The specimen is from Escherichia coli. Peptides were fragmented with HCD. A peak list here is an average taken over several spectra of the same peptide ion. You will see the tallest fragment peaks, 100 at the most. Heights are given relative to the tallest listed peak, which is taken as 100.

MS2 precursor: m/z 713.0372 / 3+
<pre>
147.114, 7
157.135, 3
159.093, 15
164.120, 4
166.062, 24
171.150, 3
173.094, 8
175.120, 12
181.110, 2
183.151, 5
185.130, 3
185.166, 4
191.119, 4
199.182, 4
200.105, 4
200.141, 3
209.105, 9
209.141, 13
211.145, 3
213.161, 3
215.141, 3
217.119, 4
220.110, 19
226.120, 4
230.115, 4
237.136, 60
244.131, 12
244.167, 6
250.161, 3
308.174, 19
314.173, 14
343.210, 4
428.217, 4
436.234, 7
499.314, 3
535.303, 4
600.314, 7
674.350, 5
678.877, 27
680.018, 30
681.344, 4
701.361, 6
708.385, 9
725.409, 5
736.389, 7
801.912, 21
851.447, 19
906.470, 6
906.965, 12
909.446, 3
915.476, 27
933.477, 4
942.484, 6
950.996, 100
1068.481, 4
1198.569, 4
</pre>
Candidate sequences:
1. VHAQVMDYLANGIPERPAR, almost certain, 99%
Modifications: none | Formula: C93H149N29O27S | Monoisotopic mass: 2136.0898 Da | Intensity explained: 70% | Order taken from the database: Y8-I13, P14-E15, P17-A18
Fragment ions:
157.14 → LA-CO internal
175.12 → y1
181.11 → HA-CO internal
183.15 → IP-CO internal
185.13 → LA internal
200.11 → AQ internal
209.11 → HA internal
209.14 → a2
211.15 → IP internal
237.14 → b2
250.16 → y4²⁺
308.17 → b3
343.21 → y3
436.23 → b4
499.31 → y4
535.30 → b5
678.88 → y12²⁺
680.02 → y18³⁺
708.39 → y6-NH3
725.41 → y6
736.39 → y13²⁺
801.91 → y14²⁺
851.45 → y15²⁺
906.47 → y16-H2O²⁺
906.97 → y16-NH3²⁺
915.48 → y16²⁺
942.48 → y17-NH3²⁺
951.00 → y17²⁺